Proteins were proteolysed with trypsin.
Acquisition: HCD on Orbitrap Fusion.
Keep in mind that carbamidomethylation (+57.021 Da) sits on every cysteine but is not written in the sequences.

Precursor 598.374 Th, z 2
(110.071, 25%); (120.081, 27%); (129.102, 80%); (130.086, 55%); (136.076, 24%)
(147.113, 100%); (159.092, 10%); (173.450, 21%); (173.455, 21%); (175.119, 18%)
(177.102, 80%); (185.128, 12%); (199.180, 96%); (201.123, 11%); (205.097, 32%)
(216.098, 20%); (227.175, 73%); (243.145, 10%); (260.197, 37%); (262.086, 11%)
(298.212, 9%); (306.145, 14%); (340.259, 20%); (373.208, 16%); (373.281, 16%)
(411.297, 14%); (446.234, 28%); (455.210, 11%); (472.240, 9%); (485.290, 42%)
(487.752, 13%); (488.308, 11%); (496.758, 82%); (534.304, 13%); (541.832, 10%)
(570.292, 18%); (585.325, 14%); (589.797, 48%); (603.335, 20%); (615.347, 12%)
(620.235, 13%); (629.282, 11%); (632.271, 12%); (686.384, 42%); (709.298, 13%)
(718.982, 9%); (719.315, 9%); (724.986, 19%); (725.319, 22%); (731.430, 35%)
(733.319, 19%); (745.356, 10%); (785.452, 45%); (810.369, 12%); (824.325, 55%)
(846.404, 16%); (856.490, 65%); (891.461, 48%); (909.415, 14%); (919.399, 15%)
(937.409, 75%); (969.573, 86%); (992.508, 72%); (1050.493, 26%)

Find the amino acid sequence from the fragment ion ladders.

With m/z 598.374 and charge 2+, the precursor has a neutral mass of 1194.733 Da.

y series from the C-terminal end, starting value H2O + H+ (19.018):
y1 147.113: +128.095 = K
y3 373.208: +226.095 = tentatively E + P, order unknown
y5 615.347: +242.139 = tentatively E + L/I, or K + N, order unknown
y6 686.384: +71.037 = A
y7 785.452: +99.068 = V
y8 856.490: +71.038 = A
y9 969.573: +113.083 = L/I
Step from the last y ion to MH+: 226.17 = a gap consistent with L/I + L/I

b series | from N-terminus | start H+ (1.007):
b2 227.175: +226.168 = a gap consistent with L/I + L/I
b3 340.259: +113.084 = L/I
b4 411.297: +71.038 = A

Sequence with mass gaps: [226.168 Da]LAVA[242.139 Da][226.095 Da]K. I and L are not distinguished.

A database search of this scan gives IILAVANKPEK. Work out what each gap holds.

226.168 Da is II, whose residues add up to 226.168.
242.139 Da is NK, whose residues add up to 242.138.
226.095 Da is PE, whose residues add up to 226.095.
Its calculated mass is 1194.734 Da, and the precursor gives 1194.733.

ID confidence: 99%
Fragment ions: y1-H2O (129.102), y1-NH3 (130.086), y1 (147.113), a2 (199.180), b2 (227.175), int. ILA (298.212), b3 (340.259), y3 (373.208), b4 (411.297), y9^2+ (485.290), y10^2+ (541.832), y5 (615.347), y6 (686.384), y7 (785.452), y8 (856.490), y9 (969.573)
Likely also present: GFTCKDDIIK (2+, m/z 598.80): b2 (205.097), y2 (260.197), b3 (306.145), y3 (373.281), y4 (488.308), y5 (603.335), b6 (709.298), y6 (731.430), b7 (824.325), y7 (891.461), b8 (937.409), y8 (992.508), b9 (1050.493)